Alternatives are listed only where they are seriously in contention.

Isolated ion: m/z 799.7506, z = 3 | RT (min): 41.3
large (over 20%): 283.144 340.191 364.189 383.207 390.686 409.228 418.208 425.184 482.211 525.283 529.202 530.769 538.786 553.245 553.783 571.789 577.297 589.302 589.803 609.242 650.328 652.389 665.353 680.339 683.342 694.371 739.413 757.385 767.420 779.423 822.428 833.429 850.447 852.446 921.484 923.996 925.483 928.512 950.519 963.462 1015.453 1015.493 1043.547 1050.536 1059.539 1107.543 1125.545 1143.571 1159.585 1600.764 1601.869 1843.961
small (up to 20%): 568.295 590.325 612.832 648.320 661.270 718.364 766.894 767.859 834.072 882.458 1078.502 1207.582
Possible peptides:
1) YFNKPANQLTIGEAALLAGM[+15.9949]MK (tentative)
2) YFNKPANQLTIGEAALLAGMM[+15.9949]K (tentative)
The peaks do not settle the modification site.
Protein match: Multimodular transpeptidase-transglycosylase PbpX (pbpX, A0A0H3C6C5)
Residues: 198-219
Organism: Caulobacter vibrioides
Annotation, assuming the first:
482.211  y4+
553.245  y5+
779.423  y7+
850.447  y8+
921.484  y9+
1050.536  y10+
1107.543  y11+
425.184  b3+
650.328  b5+
418.208  b7++
963.462  b8+
538.786  b9++
589.302  b10++
833.429  y8-NH3+
1043.547  y11-CH4SO+
1059.539  b9-NH3+
1159.585  b10-H2O+
665.353  b12-H2O++
283.144  a2+

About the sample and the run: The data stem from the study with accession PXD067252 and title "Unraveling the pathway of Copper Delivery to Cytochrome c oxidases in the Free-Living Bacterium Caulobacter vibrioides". The sample under study is from Caulobacter vibrioides NA1000. Sample details: strain: NA1000; material: whole cells. The proteins had been digested by trypsin. For these measurements the instrument was timsTOF Pro.